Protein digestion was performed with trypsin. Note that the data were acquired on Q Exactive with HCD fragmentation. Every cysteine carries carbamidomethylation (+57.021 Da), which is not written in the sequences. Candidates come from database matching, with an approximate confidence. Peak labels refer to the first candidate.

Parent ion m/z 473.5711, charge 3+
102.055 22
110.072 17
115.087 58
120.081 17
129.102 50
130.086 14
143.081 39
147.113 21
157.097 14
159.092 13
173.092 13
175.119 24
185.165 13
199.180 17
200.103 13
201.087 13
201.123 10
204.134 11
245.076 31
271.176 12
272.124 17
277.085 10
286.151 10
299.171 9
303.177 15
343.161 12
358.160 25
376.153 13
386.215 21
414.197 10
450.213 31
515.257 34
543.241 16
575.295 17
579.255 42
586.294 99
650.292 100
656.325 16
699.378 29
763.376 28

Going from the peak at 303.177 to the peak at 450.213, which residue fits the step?
Difference 147.036, in line with methionine (M) with oxidation (residue mass 147.035).

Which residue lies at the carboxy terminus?
Arginine, written R.

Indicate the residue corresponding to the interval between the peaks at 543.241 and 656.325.
The gap comes to 113.084. The residue that fits is leucine or isoleucine (L/I), residue mass 113.084.

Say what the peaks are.
| m/z | ion |
|---|---|
| 175.119 | y1+ |
| 303.177 | y2+ |
| 450.213 | y3+ |
| 579.255 | y4+ |
| 650.292 | y5+ |
| 763.376 | y6+ |
| 143.081 | b2+ |
| 200.103 | b3+ |
| 299.171 | b4+ |
| 414.197 | b5+ |
| 543.241 | b6+ |
| 656.325 | b7+ |
| 286.151 | y2-NH3+ |
| 386.215 | y3-CH4SO+ |
| 515.257 | y4-CH4SO+ |
| 586.294 | y5-CH4SO+ |
| 699.378 | y6-CH4SO+ |
| 115.087 | a2+ |
| 271.176 | a4+ |
| 129.102 | GV-CO internal |
| 157.097 | GV internal |
| 173.092 | AE-CO internal |
| 201.087 | AE internal |
| 245.076 | DE internal |
| 272.124 | GVD internal |
| 277.085 | EM[+15.9949] internal |
| 343.161 | AGVD internal |
| 358.160 | DEL internal |
| 102.055 | immonium E |

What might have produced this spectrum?
AAGVDELIAEM[+15.9949]QR, probability 0.99

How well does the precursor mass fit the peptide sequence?
Theoretical m/z = 473.5697, thus error = +3.1 ppm.

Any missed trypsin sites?
Missed sites: 0.

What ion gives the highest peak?
What appears at m/z 650.292 is y5+, namely the last 5 residues (AEMQR), charge 1+.

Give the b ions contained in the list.
b2, b3, b4, b5, b6 and b7.